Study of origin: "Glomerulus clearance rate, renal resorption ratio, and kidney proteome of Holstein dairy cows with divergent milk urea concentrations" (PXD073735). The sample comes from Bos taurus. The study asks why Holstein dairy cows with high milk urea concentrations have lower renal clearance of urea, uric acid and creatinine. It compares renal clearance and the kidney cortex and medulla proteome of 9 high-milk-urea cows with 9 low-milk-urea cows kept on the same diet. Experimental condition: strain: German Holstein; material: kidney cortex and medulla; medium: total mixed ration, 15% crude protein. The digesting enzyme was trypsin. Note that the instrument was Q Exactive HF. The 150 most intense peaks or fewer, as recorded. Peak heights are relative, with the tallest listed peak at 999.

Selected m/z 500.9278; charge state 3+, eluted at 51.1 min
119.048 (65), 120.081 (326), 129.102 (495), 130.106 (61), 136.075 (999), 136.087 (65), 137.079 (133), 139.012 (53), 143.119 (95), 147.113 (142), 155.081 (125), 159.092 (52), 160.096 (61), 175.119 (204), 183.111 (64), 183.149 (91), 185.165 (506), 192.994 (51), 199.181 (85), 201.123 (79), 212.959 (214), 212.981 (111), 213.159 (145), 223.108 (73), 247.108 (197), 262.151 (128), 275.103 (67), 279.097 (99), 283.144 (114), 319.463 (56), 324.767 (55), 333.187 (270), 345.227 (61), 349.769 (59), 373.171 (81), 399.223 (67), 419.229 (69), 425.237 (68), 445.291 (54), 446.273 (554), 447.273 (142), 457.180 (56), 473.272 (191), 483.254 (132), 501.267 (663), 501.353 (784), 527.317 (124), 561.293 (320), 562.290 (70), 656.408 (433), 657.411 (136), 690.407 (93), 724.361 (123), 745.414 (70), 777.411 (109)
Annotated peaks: 136.075 (imm(Y)), 446.273 (y(4)), 561.293 (y(5)), 333.187 (y(3)), 175.119 (y(1)), 447.273 (y(4) 13C), 137.079 (imm(Y) 13C), 262.151 (y(2)), 527.317 (b(5)), 724.361 (y(6)), 777.411 (b(7)), 399.223 (int LGLD)
Interpretation: KLGLDYSYDLASR
Estimated confidence: firm, 99%
PTMs: none; Formula: C67H105N17O22; Calculated monoisotopic mass: 1499.7620 Da; Share of listed intensity explained: 33%; Bond coverage: 7 of 12; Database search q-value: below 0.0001; Protein's organism: Bos taurus; Neutral mass: 1499.762 Da